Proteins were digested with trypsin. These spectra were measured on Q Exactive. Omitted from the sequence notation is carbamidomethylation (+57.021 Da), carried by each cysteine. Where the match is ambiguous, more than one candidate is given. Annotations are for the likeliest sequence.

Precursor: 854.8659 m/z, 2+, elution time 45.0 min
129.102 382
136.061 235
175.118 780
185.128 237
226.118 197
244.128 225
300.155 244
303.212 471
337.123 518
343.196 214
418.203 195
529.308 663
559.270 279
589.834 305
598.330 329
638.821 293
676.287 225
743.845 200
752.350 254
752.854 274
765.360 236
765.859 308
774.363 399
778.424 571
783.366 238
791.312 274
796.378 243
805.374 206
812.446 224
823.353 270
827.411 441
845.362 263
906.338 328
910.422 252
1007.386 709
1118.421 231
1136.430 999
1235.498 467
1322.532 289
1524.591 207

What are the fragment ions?
175.118: y(1), 185.128: b(2), 300.155: b(3), 418.203: y(4), 676.287: y(6), 791.312: y(7), 906.338: y(8), 1007.386: y(9), 1118.421: y(10)-H2O, 1136.430: y(10), 1235.498: y(11), 1322.532: y(12), 1524.591: y(14)

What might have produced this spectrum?
#1 IADSSVQ[+0.9840]TDDEEGEGR, 99%